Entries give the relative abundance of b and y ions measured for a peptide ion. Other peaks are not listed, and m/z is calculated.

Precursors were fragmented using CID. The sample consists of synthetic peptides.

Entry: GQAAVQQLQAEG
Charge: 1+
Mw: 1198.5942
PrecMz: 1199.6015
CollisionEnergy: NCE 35
MZ: [427.230,555.289,645.320,683.347,773.379,796.431,872.447,924.490,943.484,995.527,1014.521,1124.569,1142.580]
rel: [1,3,5,6,9,23,3,32,2,53,4,100,1]
label: ["b5+","b6+","y6+","b7+","y7+","b8+","y8+","b9+","y9+","b10+","y10+","b11+","y11+"]

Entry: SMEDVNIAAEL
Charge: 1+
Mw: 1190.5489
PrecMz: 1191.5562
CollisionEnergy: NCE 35
MZ: [463.149,516.303,562.218,630.346,676.261,729.414,789.345,860.382,931.419,973.484,1060.462,1104.524]
rel: [2,4,3,8,5,2,34,16,36,2,100,2]
label: ["b4+","y5+","b5+","y6+","b6+","y7+","b7+","b8+","b9+","y9+","b10+","y10+"]

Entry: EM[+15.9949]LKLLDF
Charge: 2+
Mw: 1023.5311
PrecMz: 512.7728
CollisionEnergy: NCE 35
MZ: [166.086,259.636,277.085,281.113,372.720,390.169,394.197,430.233,448.252,631.348,635.376,744.432,748.460,859.459]
rel: [39,1,4,100,4,4,11,26,20,1,43,17,26,21]
label: ["y1+","b4++","b2+","y2+","b6++","b3+","y3+","b7++","y7++","b5+","y5+","b6+","y6+","b7+"]